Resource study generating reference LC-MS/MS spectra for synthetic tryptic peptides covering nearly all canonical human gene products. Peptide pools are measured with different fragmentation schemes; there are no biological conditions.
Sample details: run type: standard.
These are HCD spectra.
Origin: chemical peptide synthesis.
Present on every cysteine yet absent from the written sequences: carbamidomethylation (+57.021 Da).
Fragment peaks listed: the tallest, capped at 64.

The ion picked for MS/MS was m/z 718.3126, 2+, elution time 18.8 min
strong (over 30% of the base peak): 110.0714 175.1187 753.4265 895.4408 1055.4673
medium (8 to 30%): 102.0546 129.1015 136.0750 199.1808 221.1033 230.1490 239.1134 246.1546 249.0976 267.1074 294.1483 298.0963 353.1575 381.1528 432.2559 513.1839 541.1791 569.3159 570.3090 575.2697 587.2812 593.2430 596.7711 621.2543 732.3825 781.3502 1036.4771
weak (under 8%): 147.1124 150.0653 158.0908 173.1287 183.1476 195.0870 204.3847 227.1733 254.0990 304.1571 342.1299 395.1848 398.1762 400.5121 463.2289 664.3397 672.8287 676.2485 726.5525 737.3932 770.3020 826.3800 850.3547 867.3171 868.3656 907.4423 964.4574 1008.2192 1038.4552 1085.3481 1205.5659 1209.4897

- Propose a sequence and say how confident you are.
  GGEHCYYHGSIR
Certainty: 99%
Competing matches: -

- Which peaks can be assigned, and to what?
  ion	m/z
H immonium	110.07
y(8)	1055.47
y(1)	175.12
y(7)	895.44
y(5)	569.32
y(6)	732.38
b(4)	381.15
a(4)	353.16
y(4)	432.26
Y immonium	136.08
internal-EH	267.11
b(5)	541.18
internal-HC	298.10
a(5)	513.18
internal-EH-H2O	249.10
internal-EH-CO	239.11
E immonium	102.05
y(9)²⁺	596.77
b(7)	867.32
internal-HG	195.09
y(8)-NH3	1038.46
y(1)-NH3	158.09

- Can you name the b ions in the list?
  b4, b5 and b7.